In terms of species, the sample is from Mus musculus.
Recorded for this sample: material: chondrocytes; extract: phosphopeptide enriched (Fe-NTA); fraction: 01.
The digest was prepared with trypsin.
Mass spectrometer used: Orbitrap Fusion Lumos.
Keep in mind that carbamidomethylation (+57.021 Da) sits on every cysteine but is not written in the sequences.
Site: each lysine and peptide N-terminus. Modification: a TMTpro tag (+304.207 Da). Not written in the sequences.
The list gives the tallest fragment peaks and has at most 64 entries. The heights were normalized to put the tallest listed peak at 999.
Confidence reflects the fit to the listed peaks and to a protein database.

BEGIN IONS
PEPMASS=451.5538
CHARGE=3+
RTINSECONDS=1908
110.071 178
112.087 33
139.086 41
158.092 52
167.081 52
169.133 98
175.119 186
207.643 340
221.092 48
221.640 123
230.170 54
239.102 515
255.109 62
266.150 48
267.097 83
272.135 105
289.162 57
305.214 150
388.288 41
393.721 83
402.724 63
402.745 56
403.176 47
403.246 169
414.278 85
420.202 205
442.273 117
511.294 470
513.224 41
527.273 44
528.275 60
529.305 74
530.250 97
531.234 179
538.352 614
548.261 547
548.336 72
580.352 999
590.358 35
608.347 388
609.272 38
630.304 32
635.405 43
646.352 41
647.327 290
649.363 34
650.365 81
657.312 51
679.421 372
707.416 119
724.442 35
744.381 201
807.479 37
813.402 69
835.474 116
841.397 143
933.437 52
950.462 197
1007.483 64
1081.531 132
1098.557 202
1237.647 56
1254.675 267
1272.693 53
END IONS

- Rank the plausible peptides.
  HS[+79.9663]PVQMNR
Est. probability: 0.99

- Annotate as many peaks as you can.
  110.071,imm H
112.087,imm R-NH3
158.092,y1-NH3
175.119,y1
221.640,b1²⁺
272.135,y2-NH3
289.162,y2
305.214,tag ion
403.176,y3-NH3
414.278,a1
420.202,y3
442.273,b1
511.294,b2-H3PO4
530.250,y4-H2O
531.234,y4-NH3
548.261,y4
608.347,b3-H3PO4
609.272,b2
630.304,y5-NH3
647.327,y5
707.416,b4-H3PO4
744.381,y6
813.402,y7-H3PO4
835.474,b5-H3PO4